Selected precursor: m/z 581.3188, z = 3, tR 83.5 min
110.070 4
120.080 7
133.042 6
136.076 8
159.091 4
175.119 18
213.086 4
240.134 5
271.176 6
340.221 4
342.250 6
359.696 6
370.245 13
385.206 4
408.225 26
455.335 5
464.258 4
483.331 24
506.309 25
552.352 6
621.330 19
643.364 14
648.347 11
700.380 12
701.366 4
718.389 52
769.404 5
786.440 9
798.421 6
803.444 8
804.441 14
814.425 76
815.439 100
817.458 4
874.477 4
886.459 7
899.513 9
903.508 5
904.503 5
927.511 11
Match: K(+28.03)NVLC(+57.02)GNIPPDLFAR (confidence 85%)
Share of listed intensity explained: 81% | Bond coverage: 11 of 14 | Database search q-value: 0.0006 | Protein match: Transcription elongation factor A protein 1 (Tcea1, P10711) | Protein positions: 208-222
Peak identities: immonium F (120.080), immonium C(cam) (133.042), y1 (175.119), PD internal (213.086), b2 (271.176), a3 (342.250), y6++ (359.696), b3 (370.245), y7++ (408.225), a4 (455.335), b8++ (464.258), b4 (483.331), y4 (506.309), y5 (621.330), b5 (643.364), b6 (700.380), y6-NH3 (701.366), y6 (718.389), y7-NH3 (798.421), b7 (814.425), y7 (815.439), a8 (899.513), b8 (927.511)

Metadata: Organism(s): Mus musculus. RIPA lysates, acetone precipitation, reduction/alkylation, light/heavy formaldehyde dimethylation, 1:1 mixing, trypsin digestion, polyglycerol-aldehyde negative selection of N-terminal peptides (TAILS), SDB-RPS desalting, fractionation, LC-MS/MS on LTQ-Orbitrap. Sample conditions: strain: C57BL/6; material: primary cortical neurons (embryonic, 7 days in vitro); medium: neurobasal medium with B27; extract: N-terminal peptide enrichment (TAILS); fraction: fraction 2. Protein digestion was performed with trypsin. The instrument was LTQ Orbitrap, and the fragmentation method was HCD.